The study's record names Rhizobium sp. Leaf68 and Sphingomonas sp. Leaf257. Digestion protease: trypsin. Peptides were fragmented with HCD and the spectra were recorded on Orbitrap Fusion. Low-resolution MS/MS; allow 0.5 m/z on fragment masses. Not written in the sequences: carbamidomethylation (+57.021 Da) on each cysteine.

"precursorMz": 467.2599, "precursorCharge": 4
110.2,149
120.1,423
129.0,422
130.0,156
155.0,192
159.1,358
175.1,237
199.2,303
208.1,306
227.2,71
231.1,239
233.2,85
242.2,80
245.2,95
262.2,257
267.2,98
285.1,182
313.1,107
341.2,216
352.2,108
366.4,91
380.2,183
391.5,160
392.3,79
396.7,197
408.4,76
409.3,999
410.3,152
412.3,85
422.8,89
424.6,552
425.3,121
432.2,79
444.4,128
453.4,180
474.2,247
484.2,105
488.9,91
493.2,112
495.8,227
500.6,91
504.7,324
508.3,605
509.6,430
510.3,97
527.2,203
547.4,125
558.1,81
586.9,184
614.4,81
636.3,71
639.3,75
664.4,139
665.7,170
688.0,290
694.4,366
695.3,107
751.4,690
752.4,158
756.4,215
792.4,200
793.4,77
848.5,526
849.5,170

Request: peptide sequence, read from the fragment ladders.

Precursor m/z = 467.2599, charge = 4+, neutral mass = 1865.010 Da.

In the y series, reading runs from the C-terminus and begins at water plus a proton (19.018):
y1 175.1: +156.1 = R
y2 262.2: +87.1 = S
y3 409.3: +147.1 = F
y4 508.3: +99.0 = V
y5 694.4: +186.1 = W
y6 751.4: +57.0 = G
y7 848.5: +97.1 = P
Last y ion to MH+: 1017.5 = an open gap

b series, N-terminal residue first, counted from a proton (1.007):
b2 227.2: +226.2 = a gap consistent with E + P, or L/I + L/I
b ion 639.3: +412.1 = an open gap

Given the precursor mass, the b ion at 639.3 and the y ion at 848.5 break bonds that are 379.2 apart: an open gap

From these steps alone: {226.2}{412.1}{379.2}PGWVFSR.

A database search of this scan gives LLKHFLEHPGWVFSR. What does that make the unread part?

LL weighs 226.168, for the gap of 226.2.
KHF weighs 412.222, for the gap of 412.1.
LEH weighs 379.186, for the gap of 379.2.
Peptide mass: 1865.010 Da (calculated).

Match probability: 0.99
What each peak is: Imm-H 110.2; Imm-F 120.1; Imm-W 159.1; y1+ 175.1; a2+ 199.2; b2+ 227.2; y2+ 262.2; y3+ 409.3; y3+ isotope 410.3; y7++ 424.6; b7-H2O++ 432.2; y8++ 493.2; y12+++ 504.7; y4+ 508.3; b8++ 509.6; y9++ or b9++ 558.1; b10++ 586.9; y10++ 614.4; b5+ 639.3; y11++ 688.0; y5+ 694.4; y5+ isotope 695.3; y6+ 751.4; y12++ 756.4; y7+ 848.5; y7+ isotope 849.5